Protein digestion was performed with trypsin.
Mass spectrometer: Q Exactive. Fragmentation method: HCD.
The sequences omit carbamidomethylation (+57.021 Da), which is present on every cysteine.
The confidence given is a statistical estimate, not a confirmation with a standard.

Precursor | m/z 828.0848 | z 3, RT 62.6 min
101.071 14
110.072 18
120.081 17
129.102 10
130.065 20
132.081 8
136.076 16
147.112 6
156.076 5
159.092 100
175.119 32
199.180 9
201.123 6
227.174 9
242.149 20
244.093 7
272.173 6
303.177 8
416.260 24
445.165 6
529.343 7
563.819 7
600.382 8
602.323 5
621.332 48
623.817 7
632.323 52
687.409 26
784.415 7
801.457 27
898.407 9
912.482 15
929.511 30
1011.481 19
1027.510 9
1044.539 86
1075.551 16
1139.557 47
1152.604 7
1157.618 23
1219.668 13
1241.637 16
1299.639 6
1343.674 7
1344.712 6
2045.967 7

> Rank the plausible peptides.
ILNAHM(ox)DSLQWIDQNSALLQR 99%

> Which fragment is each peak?
immonium Q (101.071), immonium H (110.072), immonium W (159.092), y(1) (175.119), a(2) (199.180), SL internal (201.123), b(2) (227.174), LQ internal (242.149), DQ internal (244.093), y(2) (303.177), y(3) (416.260), DQNS internal (445.165), y(4) (529.343), y(5) (600.382), y(6) (687.409), y(13)-NH3++ (784.415), y(7) (801.457), b(8) (898.407), y(8)-NH3 (912.482), y(8) (929.511), b(9) (1011.481), y(9)-NH3 (1027.510), y(9) (1044.539), b(10)-CH4SO (1075.551), b(10) (1139.557), y(10) (1157.618)

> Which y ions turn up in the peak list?
y1, y2, y3, y4, y5, y6, y7, y8, y9 and y10.